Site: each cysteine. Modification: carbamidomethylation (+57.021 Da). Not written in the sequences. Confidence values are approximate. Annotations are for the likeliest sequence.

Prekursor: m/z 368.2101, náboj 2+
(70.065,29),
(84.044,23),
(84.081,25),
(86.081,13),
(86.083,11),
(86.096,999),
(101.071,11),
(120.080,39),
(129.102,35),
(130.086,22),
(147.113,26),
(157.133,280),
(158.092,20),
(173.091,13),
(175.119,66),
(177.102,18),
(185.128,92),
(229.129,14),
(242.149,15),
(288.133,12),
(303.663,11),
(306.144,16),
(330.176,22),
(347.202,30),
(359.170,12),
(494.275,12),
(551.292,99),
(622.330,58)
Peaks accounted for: y1 175.12; y3 347.20; y4 494.28; y5 551.29; y6 622.33; b2 185.13; b3 242.15; y1-NH3 158.09; y2-NH3 229.13; y3-NH3 330.18; a2 157.13; int(TA) 173.09; int(GFT-H2O) 288.13; int(GFT) 306.14; Imm-L/I 86.10; Imm-F 120.08
Best match: LAGFTAR
Confidence: 99%
Mods: none
Molecular formula: C33H54N10O9
Error: -2.5 ppm
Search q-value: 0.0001
From protein: ATP-binding cassette sub-family D member 3 (ABCD3, P28288)
Organism: Homo sapiens
Stretches of unproven order: T5-A6

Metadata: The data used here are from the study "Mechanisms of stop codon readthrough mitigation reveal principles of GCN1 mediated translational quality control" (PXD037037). Organisms in this study: Caenorhabditis elegans and Homo sapiens. Protein digestion was performed with trypsin. MS2 spectra: HCD, acquired on Q Exactive HF.